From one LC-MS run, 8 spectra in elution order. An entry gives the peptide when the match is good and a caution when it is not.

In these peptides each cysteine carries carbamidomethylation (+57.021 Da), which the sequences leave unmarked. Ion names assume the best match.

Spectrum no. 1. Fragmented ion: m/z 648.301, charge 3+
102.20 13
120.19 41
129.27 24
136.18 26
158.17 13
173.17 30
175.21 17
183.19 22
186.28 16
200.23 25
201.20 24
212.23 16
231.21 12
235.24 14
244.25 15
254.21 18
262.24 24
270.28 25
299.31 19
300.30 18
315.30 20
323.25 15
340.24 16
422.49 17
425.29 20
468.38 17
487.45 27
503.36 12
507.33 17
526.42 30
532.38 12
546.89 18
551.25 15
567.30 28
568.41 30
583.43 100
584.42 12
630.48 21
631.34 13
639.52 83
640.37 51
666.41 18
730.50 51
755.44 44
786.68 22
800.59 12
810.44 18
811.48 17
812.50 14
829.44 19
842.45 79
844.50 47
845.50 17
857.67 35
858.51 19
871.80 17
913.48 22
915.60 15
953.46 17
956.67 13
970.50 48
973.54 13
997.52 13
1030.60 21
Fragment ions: 175.21 y1 +R; 262.24 y2 +S; 425.29 y3 +Y; 526.42 y4 +T; 640.37 y5 +N; 755.44 y6 +N[Deamidated]; 842.45 y7 +S; 913.48 y8 +A; 970.50 y9 +G; 270.28 b2 +RL; 468.38 b4 +PT; 583.43 b5 +D; 730.50 b6 +F; 844.50 b7 +N; 973.54 b8 +E; 487.45 b8++; 1030.60 b9 +G; 551.25 b10++ +A; 158.17 y1-NH3; 244.25 y2-H2O; 953.46 y9-NH3; 129.27 a1; 120.19 immonium F; 136.18 immonium Y; 584.42 b5 M+1; 845.50 b7 M+1
Assignment: RLPTDFNEGASN[Deamidated]NTYSR
Assignment confidence: probable, 95%

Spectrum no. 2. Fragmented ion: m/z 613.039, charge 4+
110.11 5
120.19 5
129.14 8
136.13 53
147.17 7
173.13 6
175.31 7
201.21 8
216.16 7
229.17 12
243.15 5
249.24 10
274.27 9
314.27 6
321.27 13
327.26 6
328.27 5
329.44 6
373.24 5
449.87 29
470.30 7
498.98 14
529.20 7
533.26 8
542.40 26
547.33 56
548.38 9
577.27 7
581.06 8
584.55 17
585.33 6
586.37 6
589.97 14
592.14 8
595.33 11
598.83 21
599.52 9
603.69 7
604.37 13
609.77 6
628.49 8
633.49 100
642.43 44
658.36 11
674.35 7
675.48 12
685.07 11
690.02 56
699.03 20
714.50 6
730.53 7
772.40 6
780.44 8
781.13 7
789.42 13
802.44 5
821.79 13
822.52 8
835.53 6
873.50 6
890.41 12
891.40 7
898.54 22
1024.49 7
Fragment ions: 147.17 y1 +K; 321.27 y3 +SS; 547.33 y5 +PE; 274.27 y5++; 675.48 y6 +Q; 789.42 y7 +N; 890.41 y8 +T; 802.44 b6; 470.30 b7++ +H; 498.98 b8++ +G; 542.40 b9++ +S; 598.83 b10++ +L; 642.43 b11++ +S; 699.03 b12++ +L; 780.44 b13++ +Y; 216.16 y2-H2O; 658.36 y6-NH3; 772.40 y7-NH3; 873.50 y8-NH3; 589.97 b10-H2O++; 633.49 b11-H2O++; 690.02 b12-H2O++; 327.26 a3; 129.14 a1 or y1-H2O; 110.11 immonium H; 136.13 immonium Y; 548.38 y5 M+1; 891.40 y8 M+1
Assignment: RPTNDW[Dioxidation]HGSLSLYTNQPESSK
Assignment confidence: probable, 85%
Could also be: anything else (unlikely, 15%)

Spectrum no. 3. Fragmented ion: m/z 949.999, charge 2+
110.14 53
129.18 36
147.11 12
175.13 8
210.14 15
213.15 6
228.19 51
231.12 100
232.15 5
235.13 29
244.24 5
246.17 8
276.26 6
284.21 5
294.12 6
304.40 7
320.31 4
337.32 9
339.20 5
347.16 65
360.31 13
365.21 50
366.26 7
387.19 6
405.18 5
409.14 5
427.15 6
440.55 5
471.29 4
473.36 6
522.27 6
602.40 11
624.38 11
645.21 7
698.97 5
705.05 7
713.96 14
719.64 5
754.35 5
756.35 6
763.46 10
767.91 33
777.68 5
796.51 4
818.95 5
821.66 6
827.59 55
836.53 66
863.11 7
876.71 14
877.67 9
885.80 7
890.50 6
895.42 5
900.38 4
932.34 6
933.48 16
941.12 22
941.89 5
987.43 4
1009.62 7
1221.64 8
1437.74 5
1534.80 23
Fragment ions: 147.11 y1 +K; 246.17 y2 +V; 360.31 y3 +N; 473.36 y4 +I; 602.40 y5 +E; 796.51 y7 +GD[Cation:Na]; 895.42 y8 +V; 1009.62 y9 +N; 1221.64 y11 +IV; 1437.74 y13 +SE; 1534.80 y14 +P; 767.91 y14++; 836.53 y15++ +H; 228.19 b2 +VK; 365.21 b3 +H; 890.50 b8; 713.96 b13++; 129.18 y1-H2O; 210.14 b2-H2O; 347.16 b3-H2O; 337.32 a3; 763.46 a7; 827.59 b15++ or y15-H2O++; 941.12 p-H2O++; 110.14 immonium H; 366.26 b3 M+1
Assignment: VKHPSEIVNVGDEINVK with a sodium ion in place of a proton (+21.982 Da) (unlocalised)
Assignment confidence: probable, 90%

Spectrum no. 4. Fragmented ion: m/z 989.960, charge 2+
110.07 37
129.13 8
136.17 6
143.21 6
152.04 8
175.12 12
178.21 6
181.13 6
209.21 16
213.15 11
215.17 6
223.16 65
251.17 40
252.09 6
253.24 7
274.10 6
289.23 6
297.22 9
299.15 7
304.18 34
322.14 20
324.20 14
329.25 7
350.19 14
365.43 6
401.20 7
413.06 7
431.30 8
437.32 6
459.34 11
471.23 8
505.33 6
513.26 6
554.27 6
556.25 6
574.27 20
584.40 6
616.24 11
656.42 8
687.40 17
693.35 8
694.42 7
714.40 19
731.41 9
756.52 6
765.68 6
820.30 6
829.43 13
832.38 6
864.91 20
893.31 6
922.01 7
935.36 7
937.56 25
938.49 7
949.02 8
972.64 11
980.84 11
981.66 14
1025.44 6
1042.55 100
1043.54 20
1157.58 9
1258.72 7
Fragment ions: 175.12 y1 +R; 289.23 y2 +N; 513.26 y4 +SH; 731.41 y5 +W[Dioxidation]; 832.38 y6 +T; 1042.55 y8 +PL; 1157.58 y9 +D; 1258.72 y10 +T; 829.43 y13++ +HDF; 864.91 y14++ +A; 251.17 b2 +HI; 322.14 b3 +A; 459.34 b4 +H; 574.27 b5 +D; 937.56 b8 +FTD; 714.40 y5-NH3; 1025.44 y8-NH3; 304.18 b3-H2O; 556.25 b5-H2O; 223.16 a2; 431.30 a4; 693.35 a6; 980.84 p-H2O++; 938.49 b8 M+1; 1043.54 y8 M+1
Assignment: HIAHDFTDPLTW[Dioxidation]SHNR
Assignment confidence: probable, 90%

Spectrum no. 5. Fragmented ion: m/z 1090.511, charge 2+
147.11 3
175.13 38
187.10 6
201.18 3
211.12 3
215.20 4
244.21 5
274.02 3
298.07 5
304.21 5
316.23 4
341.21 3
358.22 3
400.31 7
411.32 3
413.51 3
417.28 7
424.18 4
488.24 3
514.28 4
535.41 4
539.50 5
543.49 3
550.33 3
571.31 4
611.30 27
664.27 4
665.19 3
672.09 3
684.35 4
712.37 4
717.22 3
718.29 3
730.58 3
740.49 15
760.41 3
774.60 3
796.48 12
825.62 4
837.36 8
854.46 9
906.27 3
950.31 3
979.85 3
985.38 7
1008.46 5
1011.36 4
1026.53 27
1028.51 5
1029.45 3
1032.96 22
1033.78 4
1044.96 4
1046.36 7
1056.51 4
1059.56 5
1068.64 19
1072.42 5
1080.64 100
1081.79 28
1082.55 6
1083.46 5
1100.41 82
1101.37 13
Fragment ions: 175.13 y1 +R; 304.21 y2 +E; 740.49 y6; 854.46 y7 +N; 1080.64 y9 +PE; 1032.96 y18++; 215.20 b2 +DV; 316.23 b3 +T; 611.30 b6 +TGD[Cation:Na]; 712.37 b7 +T; 985.38 b9 +LC; 1100.41 b10 +D; 298.07 b3-H2O; 187.10 a2; 684.35 a7; 1072.42 a10; 1101.37 b10 M+1
Assignment: DVTTGDTLCDPENPIILER with a sodium ion in place of a proton (+21.982 Da); the site is not settled
Assignment confidence: probable, 90%

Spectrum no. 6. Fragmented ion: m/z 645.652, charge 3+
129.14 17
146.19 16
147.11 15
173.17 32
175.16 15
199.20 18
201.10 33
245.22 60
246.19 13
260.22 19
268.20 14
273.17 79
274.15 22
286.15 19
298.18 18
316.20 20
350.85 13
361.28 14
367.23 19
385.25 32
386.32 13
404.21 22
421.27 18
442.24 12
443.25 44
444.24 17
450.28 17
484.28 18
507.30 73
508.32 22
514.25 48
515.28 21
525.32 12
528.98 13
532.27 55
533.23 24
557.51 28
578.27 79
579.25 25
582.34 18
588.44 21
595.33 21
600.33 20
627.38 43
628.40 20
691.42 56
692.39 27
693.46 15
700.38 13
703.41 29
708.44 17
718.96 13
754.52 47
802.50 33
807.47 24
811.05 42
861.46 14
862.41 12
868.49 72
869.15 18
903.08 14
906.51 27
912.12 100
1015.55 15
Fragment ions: 175.16 y1 +R; 450.28 y4 +GAM[Oxidation]; 507.30 y5 +G; 578.27 y6 +A; 691.42 y7 +I; 861.46 y9 +GI; 273.17 b2 +[Delta:H(2)C(2)]-VF; 404.21 b3 +M; 532.27 b4 +Q; 700.38 b6 +PA; 807.47 b17++; 514.25 b4-H2O; 528.98 b10-H2O++; 557.51 b11-H2O++; 245.22 a2; 508.32 y5 M+1; 533.23 b4 M+1; 579.25 y6 M+1; 692.39 y7 M+1
Assignment: [Delta:H(2)C(2)]-VFMQPASEGTGIIAGGAM[Oxidation]R
Assignment confidence: probable, 85%
Could also be: anything else (unlikely, 15%)

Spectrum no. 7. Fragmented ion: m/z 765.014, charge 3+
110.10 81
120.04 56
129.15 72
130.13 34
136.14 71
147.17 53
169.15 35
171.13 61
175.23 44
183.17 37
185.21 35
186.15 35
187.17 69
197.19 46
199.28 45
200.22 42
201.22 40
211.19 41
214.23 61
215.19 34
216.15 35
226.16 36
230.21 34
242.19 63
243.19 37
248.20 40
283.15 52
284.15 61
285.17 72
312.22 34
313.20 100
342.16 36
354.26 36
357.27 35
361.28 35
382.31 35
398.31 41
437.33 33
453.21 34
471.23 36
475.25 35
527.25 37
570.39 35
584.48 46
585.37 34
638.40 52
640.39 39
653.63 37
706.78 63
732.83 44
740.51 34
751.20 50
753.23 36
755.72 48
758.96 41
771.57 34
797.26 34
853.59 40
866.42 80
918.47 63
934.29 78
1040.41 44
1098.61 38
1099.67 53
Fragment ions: 147.17 y1 +K; 248.20 y2 +T; 361.28 y3 +L; 475.25 y4 +N; 638.40 y5 +Y; 866.42 y7 +DI; 706.78 y13++; 918.47 y16++ +EMY; 1040.41 y18++ +ED; 214.23 b2 +VN; 129.15 y1-H2O; 186.15 a2; 136.14 immonium Y
Assignment: VNEDEMYPGEAGIDIYNLTK plus a sodium ion in place of a proton (+21.982 Da), site not determined
Assignment confidence: probable, 90%

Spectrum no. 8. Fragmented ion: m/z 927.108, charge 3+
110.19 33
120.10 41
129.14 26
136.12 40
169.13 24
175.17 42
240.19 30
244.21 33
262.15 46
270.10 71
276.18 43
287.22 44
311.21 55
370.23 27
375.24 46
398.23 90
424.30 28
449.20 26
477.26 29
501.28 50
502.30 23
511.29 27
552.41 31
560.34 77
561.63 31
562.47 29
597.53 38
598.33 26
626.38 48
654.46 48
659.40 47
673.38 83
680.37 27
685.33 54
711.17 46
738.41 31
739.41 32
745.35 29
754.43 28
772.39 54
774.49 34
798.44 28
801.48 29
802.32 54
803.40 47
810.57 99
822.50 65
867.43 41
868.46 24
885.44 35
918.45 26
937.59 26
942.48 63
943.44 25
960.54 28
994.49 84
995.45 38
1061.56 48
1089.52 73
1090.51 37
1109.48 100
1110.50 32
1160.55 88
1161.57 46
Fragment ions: no ion series assigned
Assignment: unknown

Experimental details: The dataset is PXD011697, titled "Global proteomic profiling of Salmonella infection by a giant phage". The sample: organism: Salmonella enterica serovar Typhimurium; material: cells; medium: M9CA medium with glucose. Protease for the digest: trypsin. The mass spectrometer used for acquisition was Orbitrap Fusion Lumos. Fragment masses are of low resolution, good to about 0.5 m/z.